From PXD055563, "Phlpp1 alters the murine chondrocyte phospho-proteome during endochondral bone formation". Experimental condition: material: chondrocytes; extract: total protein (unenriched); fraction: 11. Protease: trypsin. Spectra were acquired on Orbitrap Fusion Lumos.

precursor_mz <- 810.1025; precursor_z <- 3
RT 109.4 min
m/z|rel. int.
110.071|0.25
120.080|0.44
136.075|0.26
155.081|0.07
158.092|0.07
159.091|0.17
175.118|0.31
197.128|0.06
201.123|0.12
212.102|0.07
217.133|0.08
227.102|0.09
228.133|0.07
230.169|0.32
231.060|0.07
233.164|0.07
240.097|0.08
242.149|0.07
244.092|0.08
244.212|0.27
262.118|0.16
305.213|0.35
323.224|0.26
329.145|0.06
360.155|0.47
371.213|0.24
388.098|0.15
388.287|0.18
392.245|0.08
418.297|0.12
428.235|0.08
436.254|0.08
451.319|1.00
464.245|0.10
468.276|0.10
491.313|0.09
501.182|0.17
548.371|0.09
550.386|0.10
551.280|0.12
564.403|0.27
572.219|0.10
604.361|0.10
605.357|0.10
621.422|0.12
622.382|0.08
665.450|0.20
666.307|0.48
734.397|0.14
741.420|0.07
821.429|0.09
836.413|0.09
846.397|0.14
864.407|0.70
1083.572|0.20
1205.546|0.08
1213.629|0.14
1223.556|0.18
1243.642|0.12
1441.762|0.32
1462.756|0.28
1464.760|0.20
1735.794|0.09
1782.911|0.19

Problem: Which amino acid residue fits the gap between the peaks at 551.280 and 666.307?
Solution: That is a gap of 115.027, so it matches aspartate (D) (residue mass 115.027).

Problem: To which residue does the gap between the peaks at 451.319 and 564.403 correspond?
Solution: Taking the difference yields 113.084, in agreement with leucine or isoleucine (L/I), residue mass 113.084.

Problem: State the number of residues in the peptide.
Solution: 16 residues long.

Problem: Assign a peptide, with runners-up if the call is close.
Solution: [+304.2071]-MDDPTPFDIQAEVTLK[+304.2071]
Match confidence: firm

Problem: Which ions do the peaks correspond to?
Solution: 120.080 imm(F); 305.213 whole tag; 329.145 int QAE; 360.155 int PFD; 436.254 b1; 451.319 y1; 551.280 b2; 564.403 y2; 665.450 y3; 666.307 b3; 836.413 a5; 846.397 b5-H2O; 864.407 b5; 1205.546 b8-H2O; 1223.556 b8

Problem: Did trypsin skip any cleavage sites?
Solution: None.

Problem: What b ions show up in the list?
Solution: b1, b2, b3, b5 and b8.

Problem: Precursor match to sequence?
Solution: The calculated value is m/z 810.1024, and the resulting error is +0.2 ppm.